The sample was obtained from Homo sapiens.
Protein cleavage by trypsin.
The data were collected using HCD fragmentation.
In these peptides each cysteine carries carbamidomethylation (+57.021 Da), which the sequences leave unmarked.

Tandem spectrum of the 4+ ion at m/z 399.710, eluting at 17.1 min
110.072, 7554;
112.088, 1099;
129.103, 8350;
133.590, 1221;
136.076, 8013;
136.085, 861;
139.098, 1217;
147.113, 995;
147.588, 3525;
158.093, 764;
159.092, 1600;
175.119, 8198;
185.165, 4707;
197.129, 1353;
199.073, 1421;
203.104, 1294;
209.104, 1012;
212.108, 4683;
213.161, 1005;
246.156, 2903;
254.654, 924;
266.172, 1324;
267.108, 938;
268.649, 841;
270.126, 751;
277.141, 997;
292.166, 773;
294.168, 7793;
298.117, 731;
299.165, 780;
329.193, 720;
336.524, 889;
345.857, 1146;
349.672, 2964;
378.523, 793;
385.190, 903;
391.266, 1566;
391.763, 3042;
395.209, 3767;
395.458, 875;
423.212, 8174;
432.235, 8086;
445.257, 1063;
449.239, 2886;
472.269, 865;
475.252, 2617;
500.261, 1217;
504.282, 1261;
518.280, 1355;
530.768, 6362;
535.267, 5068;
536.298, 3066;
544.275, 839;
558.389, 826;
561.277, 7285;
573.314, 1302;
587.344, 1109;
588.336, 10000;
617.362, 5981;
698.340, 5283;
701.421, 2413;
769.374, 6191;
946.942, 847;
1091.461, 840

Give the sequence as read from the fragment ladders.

Precursor record: m/z 399.710 | charge 4+ | neutral mass 1594.811 Da.

y-ion series, C-terminus onward, starting at 19.018 (water plus a proton):
y1 175.119: +156.101 = R
y2 246.156: +71.037 = A
y3 432.235: +186.079 = W
y4 561.277: +129.042 = E
y5 698.340: +137.063 = H
y6 769.374: +71.034 = A
MH+ exceeds the last y ion by 826.44, corresponding to a gap of unknown composition

b ions, from the N-terminus, starting at a proton (1.007):
b2 294.168: +293.161 = a gap, perhaps H + R
b3 423.212: +129.044 = E
b4 536.298: +113.086 = L/I

Between the cleavages of b 536.298 and y 769.374, by the precursor mass: 291.15 = a gap, perhaps K + Y

Putting the steps together: {293.161}EL{291.15}AHEWAR. This is not a full sequence. Read L as L or I.

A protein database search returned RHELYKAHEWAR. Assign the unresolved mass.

RH weighs 293.160, for the gap of 293.161.
YK weighs 291.158, for the gap of 291.15.
Total: 1594.812 Da calculated, 1594.811 Da from the precursor.

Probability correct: 99%
Fragment ions:
- imm. H, 110.072
- imm. R-NH3, 112.088
- imm. Y, 136.076
- b2 2+, 147.588
- y1-NH3, 158.093
- imm. W, 159.092
- y1, 175.119
- b3-H2O 2+, 203.104
- internal AH, 209.104
- b3 2+, 212.108
- y2, 246.156
- a2, 266.172
- internal HE, 267.108
- b4 2+, 268.649
- b2-NH3, 277.141
- internal YK, 292.166
- b2, 294.168
- b8 3+, 345.857
- y5 2+, 349.672
- y6 2+, 385.190
- precursor-H2O 4+, 395.209
- precursor-NH3 4+, 395.458
- b3, 423.212
- y3, 432.235
- y7 2+, 449.239
- internal YKAH, 500.261
- b8 2+, 518.280
- y8 2+, 530.768
- b4, 536.298
- y4, 561.277
- y5, 698.340
- y6, 769.374